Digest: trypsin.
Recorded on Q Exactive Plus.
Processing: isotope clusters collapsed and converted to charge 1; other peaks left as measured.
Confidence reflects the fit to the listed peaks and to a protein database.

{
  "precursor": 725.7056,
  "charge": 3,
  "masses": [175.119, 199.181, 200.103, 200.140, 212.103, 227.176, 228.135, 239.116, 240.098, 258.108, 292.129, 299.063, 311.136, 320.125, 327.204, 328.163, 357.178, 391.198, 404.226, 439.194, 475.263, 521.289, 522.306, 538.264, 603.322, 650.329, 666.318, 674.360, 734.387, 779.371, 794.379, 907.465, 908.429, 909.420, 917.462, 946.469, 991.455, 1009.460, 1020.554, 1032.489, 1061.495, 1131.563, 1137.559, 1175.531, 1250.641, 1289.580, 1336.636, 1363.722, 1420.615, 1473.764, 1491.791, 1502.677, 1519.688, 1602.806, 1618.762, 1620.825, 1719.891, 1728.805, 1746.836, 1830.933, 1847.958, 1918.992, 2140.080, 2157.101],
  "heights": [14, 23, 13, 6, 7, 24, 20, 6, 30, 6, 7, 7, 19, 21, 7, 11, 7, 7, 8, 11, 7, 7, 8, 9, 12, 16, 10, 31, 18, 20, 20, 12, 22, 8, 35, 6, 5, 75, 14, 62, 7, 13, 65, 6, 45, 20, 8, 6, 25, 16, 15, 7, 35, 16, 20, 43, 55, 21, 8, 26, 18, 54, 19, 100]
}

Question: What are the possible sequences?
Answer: QQAQVEQILKTEEEQFAR - firm

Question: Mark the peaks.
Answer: 175.119 = y(1); 199.181 = int IL-CO; 200.103 = int QA; 200.140 = int QV-CO; 227.176 = int IL; 228.135 = int QV; 239.116 = b(2)-H2O; 240.098 = b(2)-NH3; 258.108 = int EQ; 311.136 = b(3)-NH3; 328.163 = b(3); 357.178 = int QVE; 439.194 = b(4)-NH3; 521.289 = y(4); 538.264 = b(5)-NH3; 650.329 = y(5); 666.318 = b(6)-H2O; 779.371 = y(6); 794.379 = b(7)-H2O; 907.465 = b(8)-H2O; 991.455 = y(8)-H2O; 1009.460 = y(8); 1020.554 = b(9)-H2O; 1137.559 = y(9); 1250.641 = y(10); 1363.722 = y(11); 1473.764 = y(12)-H2O; 1491.791 = y(12); 1602.806 = y(13)-H2O; 1620.825 = y(13); 1719.891 = y(14); 1830.933 = y(15)-NH3; 1847.958 = y(15); 1918.992 = y(16)

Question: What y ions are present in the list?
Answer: y1, y4, y5, y6, y8, y9, y10, y11, y12, y13, y14, y15 and y16.

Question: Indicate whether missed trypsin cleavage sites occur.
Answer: The chain stayed uncut after K10, which makes 1.

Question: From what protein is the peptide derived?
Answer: Alanine--tRNA ligase (alaS, A0A7H8UDQ4), residues 352 to 369.